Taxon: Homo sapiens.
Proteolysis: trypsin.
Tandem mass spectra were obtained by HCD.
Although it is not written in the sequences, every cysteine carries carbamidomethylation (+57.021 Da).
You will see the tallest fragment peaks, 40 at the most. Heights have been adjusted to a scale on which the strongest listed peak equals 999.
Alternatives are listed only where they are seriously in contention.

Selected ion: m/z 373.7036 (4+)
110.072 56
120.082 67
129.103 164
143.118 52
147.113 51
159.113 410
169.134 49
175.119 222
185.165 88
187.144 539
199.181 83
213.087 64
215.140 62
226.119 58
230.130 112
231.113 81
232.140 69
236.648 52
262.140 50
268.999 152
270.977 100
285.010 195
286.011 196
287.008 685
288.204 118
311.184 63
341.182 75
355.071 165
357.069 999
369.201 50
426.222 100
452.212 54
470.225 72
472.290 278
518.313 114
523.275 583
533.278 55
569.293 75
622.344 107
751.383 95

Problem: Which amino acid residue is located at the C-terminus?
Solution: R (arginine).

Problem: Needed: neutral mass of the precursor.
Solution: 1490.785 Da, obtained as 4 × (m/z − 1.00728).

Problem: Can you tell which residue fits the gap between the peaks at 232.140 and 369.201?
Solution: The gap is 137.061, which matches histidine (H), residue mass 137.059.

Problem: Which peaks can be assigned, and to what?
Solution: y1 (175.12), y2 (232.14), y3 (369.20), y4 (426.22), y5 (523.28), y5++ (262.14), y6 (622.34), y7 (751.38), b2 (215.14), a2 (187.14), internal-PDK (341.18), internal-PDKE (470.23), internal-PDKEV (569.29), H immonium (110.07)

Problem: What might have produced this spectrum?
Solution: {"TLSVPDKEVPGHGR": "secure"}

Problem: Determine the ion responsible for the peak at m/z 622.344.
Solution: m/z 622.344, ion y6, the last 6 residues (VPGHGR), charge 1+.